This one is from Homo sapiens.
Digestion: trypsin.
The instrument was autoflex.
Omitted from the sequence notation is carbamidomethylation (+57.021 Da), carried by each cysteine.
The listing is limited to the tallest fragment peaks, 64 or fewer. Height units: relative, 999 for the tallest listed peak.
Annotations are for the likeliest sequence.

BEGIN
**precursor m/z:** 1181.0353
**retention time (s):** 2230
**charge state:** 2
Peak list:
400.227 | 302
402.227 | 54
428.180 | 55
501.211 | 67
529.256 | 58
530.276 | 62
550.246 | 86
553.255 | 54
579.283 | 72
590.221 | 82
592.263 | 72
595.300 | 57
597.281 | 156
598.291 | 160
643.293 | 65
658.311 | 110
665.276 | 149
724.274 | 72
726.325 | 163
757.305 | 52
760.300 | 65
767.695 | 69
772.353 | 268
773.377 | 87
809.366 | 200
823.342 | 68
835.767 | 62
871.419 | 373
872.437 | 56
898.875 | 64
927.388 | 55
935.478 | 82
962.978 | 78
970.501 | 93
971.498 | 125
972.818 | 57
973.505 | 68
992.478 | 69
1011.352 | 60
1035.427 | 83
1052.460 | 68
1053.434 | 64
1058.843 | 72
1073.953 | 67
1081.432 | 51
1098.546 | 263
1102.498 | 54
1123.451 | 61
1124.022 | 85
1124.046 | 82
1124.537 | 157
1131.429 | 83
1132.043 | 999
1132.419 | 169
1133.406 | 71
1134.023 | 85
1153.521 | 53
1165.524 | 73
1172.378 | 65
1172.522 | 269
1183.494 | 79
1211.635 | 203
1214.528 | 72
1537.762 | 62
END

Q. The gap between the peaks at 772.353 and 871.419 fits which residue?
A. The observed gap, 99.066, agrees with the residue mass of valine (V), 99.068.

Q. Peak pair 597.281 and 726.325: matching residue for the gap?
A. The step is 129.044; glutamate (E) has residue mass 129.043 and matches it.

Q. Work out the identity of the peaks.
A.
* 400.227 = y3 +PQR
* 658.311 = y5 +EE
* 772.353 = y6 +N
* 871.419 = y7 +V
* 1098.546 = y9 +QV
* 1211.635 = y10 +I
* 597.281 = b5
* 726.325 = b6 +E
* 1537.762 = y13-H3PO4
* 809.366 = b7-H3PO4
* 1132.419 = b9-H2O
* 1165.524 = b10-H3PO4
* 1132.043 = precursor-H3PO4²⁺
* 1172.522 = precursor-NH3²⁺

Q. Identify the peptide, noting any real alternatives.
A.
1. [Gln->pyro-Glu]-QVEKEET[Phospho]NEIQVVNEEPQR | confident

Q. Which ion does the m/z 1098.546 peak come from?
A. m/z 1098.546: y9, the last 9 residues (QVVNEEPQR), charge 1+.

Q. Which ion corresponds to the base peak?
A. At m/z 1132.043 the ion is precursor-H3PO4²⁺, which denotes the whole peptide after loss of phosphoric acid.

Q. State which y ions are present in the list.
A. y3, y5, y6, y7, y9 and y10.